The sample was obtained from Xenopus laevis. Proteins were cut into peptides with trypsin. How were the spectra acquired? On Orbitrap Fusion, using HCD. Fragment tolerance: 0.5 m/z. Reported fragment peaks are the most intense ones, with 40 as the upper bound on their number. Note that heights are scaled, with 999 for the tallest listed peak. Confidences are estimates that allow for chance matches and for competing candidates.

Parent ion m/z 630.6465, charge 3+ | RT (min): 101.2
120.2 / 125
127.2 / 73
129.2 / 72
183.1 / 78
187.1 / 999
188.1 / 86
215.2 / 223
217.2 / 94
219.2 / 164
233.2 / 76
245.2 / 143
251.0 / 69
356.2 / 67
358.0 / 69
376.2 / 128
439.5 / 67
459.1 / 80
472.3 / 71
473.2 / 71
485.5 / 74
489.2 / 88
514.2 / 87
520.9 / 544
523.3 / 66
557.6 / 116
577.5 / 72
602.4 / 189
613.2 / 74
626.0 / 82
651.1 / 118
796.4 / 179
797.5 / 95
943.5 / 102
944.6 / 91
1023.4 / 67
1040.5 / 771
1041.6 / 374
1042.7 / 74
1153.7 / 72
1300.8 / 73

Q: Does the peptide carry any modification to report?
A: No, none to report.

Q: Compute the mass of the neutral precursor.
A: By the relation M = (m/z − 1.00728) × 3, M is 1888.918 Da.

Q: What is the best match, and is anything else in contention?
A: DVEDMFLPFGHIINSR [very high]

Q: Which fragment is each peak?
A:
  120.2 immonium F
  187.1 a(2)
  215.2 b(2)
  245.2 y(4)++ or y(2)-NH3
  376.2 y(3)
  459.1 b(4)
  489.2 y(4)
  520.9 y(9)++
  577.5 y(10)++
  602.4 y(5)
  651.1 y(11)++
  796.4 y(7)
  797.5 y(7) isotope
  943.5 y(8)
  1040.5 y(9)
  1041.6 y(9) isotope
  1153.7 y(10)
  1300.8 y(11)